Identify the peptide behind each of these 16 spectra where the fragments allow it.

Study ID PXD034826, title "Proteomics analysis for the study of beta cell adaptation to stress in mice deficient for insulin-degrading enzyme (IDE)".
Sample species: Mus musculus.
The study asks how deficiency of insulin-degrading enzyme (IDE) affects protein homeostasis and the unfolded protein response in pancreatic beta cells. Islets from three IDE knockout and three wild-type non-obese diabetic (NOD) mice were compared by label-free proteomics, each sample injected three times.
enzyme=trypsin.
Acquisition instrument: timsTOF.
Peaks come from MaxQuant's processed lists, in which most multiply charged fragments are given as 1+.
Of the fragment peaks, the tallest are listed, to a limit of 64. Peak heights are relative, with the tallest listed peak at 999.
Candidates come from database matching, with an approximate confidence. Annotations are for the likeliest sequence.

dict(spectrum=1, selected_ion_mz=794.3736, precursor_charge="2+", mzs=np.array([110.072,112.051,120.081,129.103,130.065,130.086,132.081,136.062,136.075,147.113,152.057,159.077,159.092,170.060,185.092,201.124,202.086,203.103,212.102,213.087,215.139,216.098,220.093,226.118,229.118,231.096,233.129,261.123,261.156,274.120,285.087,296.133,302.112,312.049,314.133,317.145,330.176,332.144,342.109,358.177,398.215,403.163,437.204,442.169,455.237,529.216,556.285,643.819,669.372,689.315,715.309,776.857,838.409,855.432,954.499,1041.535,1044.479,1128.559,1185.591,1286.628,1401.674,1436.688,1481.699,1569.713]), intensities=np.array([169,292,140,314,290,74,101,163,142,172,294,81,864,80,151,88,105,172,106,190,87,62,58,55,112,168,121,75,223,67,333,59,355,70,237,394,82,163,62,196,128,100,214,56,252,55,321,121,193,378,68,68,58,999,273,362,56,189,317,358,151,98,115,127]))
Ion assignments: y1 = 147.113, y9 = 1128.559, y11 = 1286.628, y11^2+ = 643.819, y12 = 1401.674, b2 = 302.112, y1-H2O = 129.103, y1-NH3 = 130.086, b4-H2O = 442.169, a2 = 274.120, Y immonium = 136.075, W immonium = 159.092
Interpretation: WDSAYQNYTQALK
P(correct): 0.90
PTMs: none | Elemental formula: C72H102N18O23 | Bond coverage: 4 of 12 | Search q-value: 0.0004 | Measured neutral mass: 1586.733 Da | Order taken from the database: S3-A4, Y5-L12

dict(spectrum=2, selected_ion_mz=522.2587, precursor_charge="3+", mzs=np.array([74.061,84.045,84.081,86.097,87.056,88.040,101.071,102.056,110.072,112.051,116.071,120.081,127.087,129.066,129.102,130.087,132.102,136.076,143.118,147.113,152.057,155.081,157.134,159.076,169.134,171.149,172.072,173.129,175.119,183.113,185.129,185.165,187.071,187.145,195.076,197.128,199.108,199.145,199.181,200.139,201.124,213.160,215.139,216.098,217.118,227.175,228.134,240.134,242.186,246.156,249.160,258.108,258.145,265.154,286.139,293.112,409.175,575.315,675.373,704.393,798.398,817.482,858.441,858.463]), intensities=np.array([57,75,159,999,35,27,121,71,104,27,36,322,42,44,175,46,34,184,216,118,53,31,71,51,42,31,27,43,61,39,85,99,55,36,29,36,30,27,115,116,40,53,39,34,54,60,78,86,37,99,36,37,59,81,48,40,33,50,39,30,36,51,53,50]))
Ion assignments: y1 = 147.113, y1^2+ = 74.061, y6 = 575.315, y1-H2O = 129.102, y1-NH3 = 130.087, a1 = 101.071, E-H2O immonium = 84.045, K-NH3 immonium = 84.081, E immonium = 102.056, H immonium = 110.072
Interpretation: QAAEC[Carbamidomethyl]HPPVGRGTGK
P(correct): 0.45
Measured neutral mass: 1563.754 Da

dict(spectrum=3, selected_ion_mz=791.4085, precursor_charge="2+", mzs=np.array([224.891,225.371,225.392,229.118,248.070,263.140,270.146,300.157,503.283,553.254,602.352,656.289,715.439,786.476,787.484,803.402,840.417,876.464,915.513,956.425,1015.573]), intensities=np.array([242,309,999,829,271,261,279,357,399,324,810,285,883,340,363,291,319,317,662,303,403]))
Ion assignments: y7 = 876.464, b3 = 300.157, b7 = 803.402
Interpretation: ELGFKMPSELFQR
P(correct): 0.90
PTMs: none | Elemental formula: C72H112N18O20S | Bond coverage: 3 of 12 | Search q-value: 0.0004 | Measured neutral mass: 1580.802 Da | Order taken from the database: E1-G3, F4-M6, S8-R13

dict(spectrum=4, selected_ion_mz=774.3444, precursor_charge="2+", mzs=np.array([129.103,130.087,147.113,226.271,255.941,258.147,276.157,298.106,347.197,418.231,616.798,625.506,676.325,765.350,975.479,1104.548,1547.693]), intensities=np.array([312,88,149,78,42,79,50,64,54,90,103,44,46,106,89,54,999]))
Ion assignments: y1 = 147.113, y2 = 276.157, y3 = 347.197, y4 = 418.231, y6 = 676.325, y9 = 975.479, y12^2+ = 616.798, y1-H2O = 129.103, y1-NH3 = 130.087, y2-H2O = 258.147, b3-H2O = 298.106, p-H2O^2+ = 765.350, p = 1547.693
Interpretation: EGEEGAGNKEEAAEK
P(correct): 0.99
PTMs: none | Elemental formula: C61H98N18O29 | Bond coverage: 7 of 14 | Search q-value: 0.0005 | Measured neutral mass: 1546.674 Da | Order taken from the database: E1-E3, E4-A6, G7-K9

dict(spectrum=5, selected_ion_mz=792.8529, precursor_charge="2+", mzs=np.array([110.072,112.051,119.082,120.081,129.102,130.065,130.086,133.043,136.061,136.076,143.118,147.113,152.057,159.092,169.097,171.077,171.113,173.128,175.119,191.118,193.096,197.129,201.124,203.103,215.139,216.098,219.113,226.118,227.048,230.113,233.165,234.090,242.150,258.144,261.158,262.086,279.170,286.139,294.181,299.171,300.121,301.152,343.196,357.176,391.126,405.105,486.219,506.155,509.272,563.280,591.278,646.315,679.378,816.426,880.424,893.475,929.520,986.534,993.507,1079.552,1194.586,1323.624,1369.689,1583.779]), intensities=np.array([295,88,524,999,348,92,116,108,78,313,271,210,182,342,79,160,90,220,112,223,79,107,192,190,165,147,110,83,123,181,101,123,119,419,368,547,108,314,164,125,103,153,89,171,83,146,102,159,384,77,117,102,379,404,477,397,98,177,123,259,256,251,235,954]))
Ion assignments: y1 = 147.113, y2 = 294.181, y4 = 509.272, y6 = 679.378, y8 = 893.475, y9 = 1079.552, y10 = 1194.586, y11 = 1323.624, b2 = 262.086, b3 = 391.126, b4 = 506.155, y1-H2O = 129.102, y1-NH3 = 130.086, a2 = 234.090, int. GIS = 258.144, int. DGI = 286.139, int. C[Carbamidomethyl]ED = 405.105, F immonium = 120.081, C(cam) immonium = 133.043, W immonium = 159.092
Interpretation: TC[Carbamidomethyl]EDWVDGISQFK
P(correct): 0.99
PTMs: carbamidomethylation on C2 | Elemental formula: C69H101N17O24S | Bond coverage: 8 of 12 | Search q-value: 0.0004 | Measured neutral mass: 1583.691 Da | Order taken from the database: T1-C2, V6-D7, G8-I9, S10-Q11

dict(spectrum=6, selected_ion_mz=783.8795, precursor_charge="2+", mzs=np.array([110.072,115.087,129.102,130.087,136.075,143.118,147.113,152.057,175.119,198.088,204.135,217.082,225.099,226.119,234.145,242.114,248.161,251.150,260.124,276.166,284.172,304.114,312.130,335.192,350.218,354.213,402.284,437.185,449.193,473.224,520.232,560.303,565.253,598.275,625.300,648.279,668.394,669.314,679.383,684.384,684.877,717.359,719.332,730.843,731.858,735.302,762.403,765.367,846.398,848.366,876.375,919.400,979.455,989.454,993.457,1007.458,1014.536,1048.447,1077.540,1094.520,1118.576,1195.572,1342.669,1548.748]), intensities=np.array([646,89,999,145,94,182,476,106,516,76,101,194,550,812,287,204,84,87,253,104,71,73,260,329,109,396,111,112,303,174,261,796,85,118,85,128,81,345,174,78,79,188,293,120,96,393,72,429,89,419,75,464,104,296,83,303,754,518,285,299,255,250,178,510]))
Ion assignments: y1 = 147.113, y2 = 234.145, y3 = 335.192, y5 = 560.303, y11 = 1118.576, y13 = 1342.669, b2 = 225.099, b3 = 312.130, b4 = 449.193, b10 = 1007.458, y1-H2O = 129.102, y1-NH3 = 130.087, b10-H2O = 989.454, a10 = 979.455, H immonium = 110.072
Interpretation: HSSHGSDVSLPQTSK
P(correct): 0.99
PTMs: none | Elemental formula: C64H103N21O25 | Bond coverage: 7 of 14 | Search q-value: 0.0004 | Measured neutral mass: 1565.744 Da | Order taken from the database: H1-S2, G5-L10, P11-Q12

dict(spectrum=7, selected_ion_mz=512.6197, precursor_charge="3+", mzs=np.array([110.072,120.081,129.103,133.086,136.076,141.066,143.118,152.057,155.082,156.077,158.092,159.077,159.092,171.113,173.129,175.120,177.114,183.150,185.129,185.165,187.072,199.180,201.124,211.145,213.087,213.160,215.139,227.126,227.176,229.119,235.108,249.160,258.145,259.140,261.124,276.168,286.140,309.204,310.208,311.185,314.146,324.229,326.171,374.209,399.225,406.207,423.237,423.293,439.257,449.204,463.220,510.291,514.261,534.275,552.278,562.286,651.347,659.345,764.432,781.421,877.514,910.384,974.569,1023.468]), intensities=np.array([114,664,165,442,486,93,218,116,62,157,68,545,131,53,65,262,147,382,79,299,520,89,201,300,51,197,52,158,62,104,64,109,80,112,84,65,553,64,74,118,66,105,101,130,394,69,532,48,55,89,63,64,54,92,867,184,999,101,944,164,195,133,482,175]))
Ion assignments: y1 = 175.120, y2 = 276.168, y3 = 423.237, y4 = 552.278, y5 = 651.347, y6 = 764.432, y7 = 877.514, y7^2+ = 439.257, y8 = 974.569, b2 = 187.072, b3 = 286.140, b4 = 399.225, b5 = 562.286, b6 = 659.345, y1-NH3 = 158.092, y2-NH3 = 259.140, y3-NH3 = 406.207, y6-NH3^2+ = 374.209, a2 = 159.077, a3 = 258.145, int. AV-CO = 143.118, int. AV = 171.113, int. PI-CO = 183.150, int. VI-CO = 185.165, int. IL-CO = 199.180, int. VE-CO = 201.124, int. PI = 211.145, int. VI = 213.160, int. IL = 227.176, int. VE = 229.119, int. YP = 261.124, int. PIL = 324.229, F immonium = 120.081, Y immonium = 136.076
Interpretation: DAVIYPILVEFTR
P(correct): 0.99
PTMs: none | Elemental formula: C73H114N16O20 | Bond coverage: 11 of 12 | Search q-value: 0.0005 | Measured neutral mass: 1534.837 Da | Order taken from the database: D1-A2

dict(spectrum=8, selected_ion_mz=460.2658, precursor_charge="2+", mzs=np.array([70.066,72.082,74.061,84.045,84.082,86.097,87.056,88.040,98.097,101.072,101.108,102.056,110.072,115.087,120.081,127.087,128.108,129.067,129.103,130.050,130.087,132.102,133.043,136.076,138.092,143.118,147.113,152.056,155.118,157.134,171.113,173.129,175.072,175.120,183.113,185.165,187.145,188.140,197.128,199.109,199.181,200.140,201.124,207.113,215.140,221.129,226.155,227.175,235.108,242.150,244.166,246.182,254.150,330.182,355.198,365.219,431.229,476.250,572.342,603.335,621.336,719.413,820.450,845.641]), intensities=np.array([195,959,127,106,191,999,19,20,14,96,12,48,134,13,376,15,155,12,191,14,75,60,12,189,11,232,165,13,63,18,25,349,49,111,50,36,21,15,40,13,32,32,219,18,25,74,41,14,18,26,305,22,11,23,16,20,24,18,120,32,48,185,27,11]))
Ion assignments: y1 = 147.113, y2 = 244.166, y5 = 572.342, y6 = 719.413, b2 = 201.124, y1-H2O = 129.103, y1-NH3 = 130.087, y2-H2O = 226.155, y3-NH3 = 355.198, b2-H2O = 183.113, b3-H2O = 330.182, a2 = 173.129, int. FS-CO = 207.113, int. FS = 235.108, int. LQ = 242.150, int. FSLQ = 476.250, P immonium = 70.066, V immonium = 72.082, T immonium = 74.061, Q-NH3 immonium = 84.045, K-NH3 immonium = 84.082, L/I immonium = 86.097, Q immonium = 101.072, K immonium = 101.108, F immonium = 120.081
Interpretation: VTFSLQPK
P(correct): 0.99
PTMs: none | Elemental formula: C43H70N10O12 | Bond coverage: 4 of 7 | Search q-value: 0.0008 | Measured neutral mass: 918.517 Da | Order taken from the database: V1-T2, S4-Q6

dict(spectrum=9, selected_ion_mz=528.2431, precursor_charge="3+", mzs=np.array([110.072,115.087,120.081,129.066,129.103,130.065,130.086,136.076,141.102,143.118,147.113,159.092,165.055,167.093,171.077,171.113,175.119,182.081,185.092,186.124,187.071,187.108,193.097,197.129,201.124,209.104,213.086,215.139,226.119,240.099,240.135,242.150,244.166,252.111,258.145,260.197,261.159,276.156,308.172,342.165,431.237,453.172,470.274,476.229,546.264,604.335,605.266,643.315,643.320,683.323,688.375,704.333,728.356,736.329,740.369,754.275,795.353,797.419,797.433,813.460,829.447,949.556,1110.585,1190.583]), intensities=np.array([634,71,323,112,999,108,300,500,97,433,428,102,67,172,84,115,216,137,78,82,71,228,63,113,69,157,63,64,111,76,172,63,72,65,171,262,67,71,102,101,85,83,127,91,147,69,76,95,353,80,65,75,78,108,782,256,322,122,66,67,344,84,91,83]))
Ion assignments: y1 = 147.113, y2 = 276.156, y4 = 476.229, y5 = 604.335, y7 = 829.447, b4 = 453.172, b6 = 754.275, y1-H2O = 129.103, y1-NH3 = 130.086, y2-H2O = 258.145, y2-NH3^2+ = 130.065, a2 = 167.093, H immonium = 110.072, W immonium = 159.092
Interpretation: HGEEWDPQKAEEK
P(correct): 0.99
PTMs: none | Elemental formula: C68H99N19O25 | Bond coverage: 6 of 12 | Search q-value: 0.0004 | Measured neutral mass: 1581.707 Da | Order taken from the database: H1-E4, W5-D6, P7-Q8, A10-E11

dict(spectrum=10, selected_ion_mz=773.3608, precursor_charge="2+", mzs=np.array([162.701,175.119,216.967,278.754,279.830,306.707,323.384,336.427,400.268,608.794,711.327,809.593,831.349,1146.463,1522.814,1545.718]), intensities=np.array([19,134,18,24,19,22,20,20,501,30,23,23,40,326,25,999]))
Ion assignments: y1 = 175.119, y3 = 400.268, b7 = 831.349, b10 = 1146.463, p = 1545.718
Interpretation: RTAEEEDEADPKR
P(correct): 0.90
PTMs: none | Elemental formula: C61H100N20O27 | Bond coverage: 3 of 12 | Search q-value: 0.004 | Measured neutral mass: 1544.707 Da | Order taken from the database: R1-D7, E8-D10, P11-K12

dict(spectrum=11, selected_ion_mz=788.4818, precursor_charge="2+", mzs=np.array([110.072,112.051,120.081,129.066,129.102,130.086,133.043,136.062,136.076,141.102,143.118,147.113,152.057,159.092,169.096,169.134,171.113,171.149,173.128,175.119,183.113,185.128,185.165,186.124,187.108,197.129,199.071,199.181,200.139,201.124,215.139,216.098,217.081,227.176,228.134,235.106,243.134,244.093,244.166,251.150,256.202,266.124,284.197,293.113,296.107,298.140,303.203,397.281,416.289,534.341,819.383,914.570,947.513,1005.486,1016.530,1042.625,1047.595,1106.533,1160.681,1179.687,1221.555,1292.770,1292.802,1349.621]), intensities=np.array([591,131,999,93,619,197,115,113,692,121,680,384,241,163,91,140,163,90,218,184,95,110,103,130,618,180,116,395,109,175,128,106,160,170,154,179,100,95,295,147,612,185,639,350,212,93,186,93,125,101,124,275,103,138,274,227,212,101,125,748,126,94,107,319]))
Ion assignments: y1 = 147.113, y2 = 244.166, y11 = 1179.687, y12 = 1292.770, b2 = 171.113, b3 = 284.197, b4 = 397.281, y1-H2O = 129.102, y1-NH3 = 130.086, a2 = 143.118, a3 = 256.202
Interpretation: VAIIRTPPKSPATPK
P(correct): 0.90
PTMs: none | Elemental formula: C72H126N20O19 | Bond coverage: 5 of 14 | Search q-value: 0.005 | Measured neutral mass: 1574.949 Da | Order taken from the database: V1-A2, R5-T13

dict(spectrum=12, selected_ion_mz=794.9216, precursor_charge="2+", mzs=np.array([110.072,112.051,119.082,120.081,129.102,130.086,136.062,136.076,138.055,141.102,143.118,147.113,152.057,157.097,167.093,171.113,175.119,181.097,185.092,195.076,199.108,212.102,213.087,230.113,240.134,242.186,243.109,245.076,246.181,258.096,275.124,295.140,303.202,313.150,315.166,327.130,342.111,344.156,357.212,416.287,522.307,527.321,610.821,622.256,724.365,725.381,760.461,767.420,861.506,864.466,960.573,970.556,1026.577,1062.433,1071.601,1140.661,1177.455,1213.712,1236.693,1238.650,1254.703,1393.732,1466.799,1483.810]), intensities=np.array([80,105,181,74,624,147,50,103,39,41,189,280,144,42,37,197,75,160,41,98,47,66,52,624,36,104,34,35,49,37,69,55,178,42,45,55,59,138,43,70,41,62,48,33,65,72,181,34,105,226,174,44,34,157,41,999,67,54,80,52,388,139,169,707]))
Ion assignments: y1 = 175.119, b2 = 242.186, b4 = 527.321
Interpretation: KLERM[Oxidation]GIAQENQR
P(correct): 0.40
Also possible: KADIGIAMGIAGSDAAK 0.20
More than one peptide fits the precursor and some of the fragments.
Measured neutral mass: 1587.829 Da

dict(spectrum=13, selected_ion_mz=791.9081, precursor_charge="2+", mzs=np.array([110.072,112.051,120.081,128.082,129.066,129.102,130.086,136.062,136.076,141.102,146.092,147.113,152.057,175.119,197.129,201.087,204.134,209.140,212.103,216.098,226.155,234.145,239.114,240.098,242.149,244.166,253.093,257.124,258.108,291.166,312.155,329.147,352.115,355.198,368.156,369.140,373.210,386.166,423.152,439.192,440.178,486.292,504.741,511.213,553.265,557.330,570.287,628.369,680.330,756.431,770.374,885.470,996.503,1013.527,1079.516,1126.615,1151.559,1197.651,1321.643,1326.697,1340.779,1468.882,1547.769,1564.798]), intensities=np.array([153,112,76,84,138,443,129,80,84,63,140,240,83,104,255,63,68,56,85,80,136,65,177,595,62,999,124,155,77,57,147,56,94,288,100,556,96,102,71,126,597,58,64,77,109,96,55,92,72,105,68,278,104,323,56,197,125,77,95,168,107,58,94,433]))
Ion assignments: y1 = 147.113, y2 = 244.166, y3 = 373.210, y4 = 486.292, y5 = 557.330, y6 = 628.369, y7 = 756.431, y8 = 885.470, y9 = 1013.527, y10 = 1126.615, y11 = 1197.651, y12 = 1326.697, b2 = 257.124, b3 = 386.166, b5 = 570.287, y1-H2O = 129.102, y1-NH3 = 130.086, y2-H2O = 226.155, y3-H2O = 355.198, y9-NH3 = 996.503, b2-H2O = 239.114, b2-NH3 = 240.098, b3-H2O = 368.156, b3-NH3 = 369.140, b4-H2O = 439.192, b4-NH3 = 440.178, b5-NH3 = 553.265, b6-H2O = 680.330, b10-H2O = 1079.516, b12-H2O = 1321.643, int. EA = 201.087, int. LQ = 242.149, int. QE = 258.108, int. QEA = 329.147
Interpretation: QQEALQEQAALEPK
P(correct): 0.99
PTMs: none | Elemental formula: C67H111N19O25 | Bond coverage: 12 of 13 | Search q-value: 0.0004 | Measured neutral mass: 1581.802 Da | Order taken from the database: none

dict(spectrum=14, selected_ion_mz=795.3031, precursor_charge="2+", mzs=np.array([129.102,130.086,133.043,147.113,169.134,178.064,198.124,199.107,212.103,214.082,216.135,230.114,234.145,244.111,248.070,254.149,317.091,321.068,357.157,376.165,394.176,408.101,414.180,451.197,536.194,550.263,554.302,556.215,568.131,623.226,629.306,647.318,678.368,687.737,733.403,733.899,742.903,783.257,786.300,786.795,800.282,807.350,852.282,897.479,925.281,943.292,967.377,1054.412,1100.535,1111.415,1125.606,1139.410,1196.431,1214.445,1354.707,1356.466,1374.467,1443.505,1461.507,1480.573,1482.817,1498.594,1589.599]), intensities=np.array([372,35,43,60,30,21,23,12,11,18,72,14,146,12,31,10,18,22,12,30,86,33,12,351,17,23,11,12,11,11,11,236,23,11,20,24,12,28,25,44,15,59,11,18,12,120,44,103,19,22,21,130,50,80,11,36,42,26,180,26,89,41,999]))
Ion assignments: y1 = 147.113, y2 = 234.145, y3 = 394.176, y4 = 451.197, y5 = 550.263, y6 = 647.318, y7 = 807.350, y8 = 967.377, y9 = 1054.412, y10 = 1214.445, y11 = 1374.467, y11^2+ = 687.737, y12 = 1461.507, b2 = 216.135, b3 = 376.165, b4 = 536.194, b5 = 623.226, b6 = 783.257, b7 = 943.292, b9 = 1139.410, b10 = 1196.431, b11 = 1356.466, b12 = 1443.505, y1-H2O = 129.102, y1-NH3 = 130.086, y6-H2O = 629.306, b2-H2O = 198.124, b2-NH3 = 199.107, b7-H2O = 925.281, a9 = 1111.415, p-H2O^2+ = 786.300, p-NH3^2+ = 786.795, p = 1589.599, int. SC[Carbamidomethyl] = 248.070, int. PVG = 254.149, int. C[Carbamidomethyl]C[Carbamidomethyl] = 321.068, int. C[Carbamidomethyl]PV = 357.157, int. SC[Carbamidomethyl]C[Carbamidomethyl] = 408.101, int. C[Carbamidomethyl]PVG = 414.180, int. C[Carbamidomethyl]C[Carbamidomethyl]SC[Carbamidomethyl] = 568.131, C(cam) immonium = 133.043
Interpretation: KSC[Carbamidomethyl]C[Carbamidomethyl]SC[Carbamidomethyl]C[Carbamidomethyl]PVGC[Carbamidomethyl]SK
P(correct): 0.99
PTMs: carbamidomethylation on C3, carbamidomethylation on C4, carbamidomethylation on C6, carbamidomethylation on C7 and carbamidomethylation on C11 | Elemental formula: C58H100N20O22S5 | Bond coverage: 12 of 12 | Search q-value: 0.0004 | Measured neutral mass: 1588.592 Da | Order taken from the database: none

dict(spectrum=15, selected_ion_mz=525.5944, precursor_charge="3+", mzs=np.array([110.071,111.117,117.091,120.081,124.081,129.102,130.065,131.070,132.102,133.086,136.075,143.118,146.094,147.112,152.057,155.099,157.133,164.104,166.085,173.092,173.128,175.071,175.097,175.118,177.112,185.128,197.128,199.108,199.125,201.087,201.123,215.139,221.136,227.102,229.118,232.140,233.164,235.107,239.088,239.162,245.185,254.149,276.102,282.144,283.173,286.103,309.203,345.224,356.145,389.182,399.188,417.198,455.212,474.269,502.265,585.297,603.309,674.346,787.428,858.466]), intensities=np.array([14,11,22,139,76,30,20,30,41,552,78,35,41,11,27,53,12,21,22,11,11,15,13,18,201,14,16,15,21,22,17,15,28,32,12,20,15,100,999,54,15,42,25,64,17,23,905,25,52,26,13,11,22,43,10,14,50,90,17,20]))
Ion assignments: y1 = 175.118, y2 = 232.140, y3 = 345.224, y4 = 474.269, y5 = 603.309, y6 = 674.346, y7 = 787.428, y8 = 858.466, y5-H2O = 585.297, a2 = 235.107, F immonium = 120.081
Interpretation: DFPEEVAIAEELGR
P(correct): 0.90
PTMs: none | Elemental formula: C69H107N17O25 | Bond coverage: 8 of 13 | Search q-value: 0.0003 | Measured neutral mass: 1573.761 Da | Order taken from the database: D1-V6

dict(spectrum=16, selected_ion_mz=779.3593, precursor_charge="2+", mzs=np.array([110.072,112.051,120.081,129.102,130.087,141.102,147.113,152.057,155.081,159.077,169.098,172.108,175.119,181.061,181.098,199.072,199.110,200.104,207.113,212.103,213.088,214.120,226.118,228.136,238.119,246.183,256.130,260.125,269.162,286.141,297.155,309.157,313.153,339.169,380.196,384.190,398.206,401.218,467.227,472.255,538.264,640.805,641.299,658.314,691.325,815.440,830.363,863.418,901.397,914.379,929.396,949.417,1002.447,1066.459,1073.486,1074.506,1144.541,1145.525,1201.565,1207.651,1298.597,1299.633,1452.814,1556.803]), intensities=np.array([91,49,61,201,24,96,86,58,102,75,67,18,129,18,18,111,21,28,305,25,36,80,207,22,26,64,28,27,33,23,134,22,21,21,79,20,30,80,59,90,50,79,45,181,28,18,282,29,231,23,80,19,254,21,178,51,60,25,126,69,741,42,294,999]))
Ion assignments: y1 = 175.119, y3 = 401.218, y4 = 472.255, y6 = 658.314, y8 = 830.363, y9 = 901.397, y10 = 1002.447, y11 = 1073.486, y14 = 1298.597, b2 = 159.077, b3 = 260.125, y3-NH3 = 384.190, y6-NH3 = 641.299, y14-H2O^2+ = 640.805, y15-H2O^2+ = 691.325, b4-H2O = 339.169, b6-H2O = 467.227, b7-H2O = 538.264, int. AP-CO = 141.102, int. PG = 155.081, int. AP = 169.098, int. GAA = 200.104, int. PGA = 226.118, int. GTP-H2O = 238.119, int. GTP = 256.130, int. PGAA = 297.155, int. GTPG = 313.153, int. PGAAT = 398.206
Interpretation: TGTPGAATAGDGEAPER
P(correct): 0.99
PTMs: none | Elemental formula: C62H100N20O27 | Bond coverage: 10 of 16 | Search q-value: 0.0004 | Measured neutral mass: 1556.704 Da | Order taken from the database: T1-G2, P4-A6, G10-D11, G12-E13, P15-E16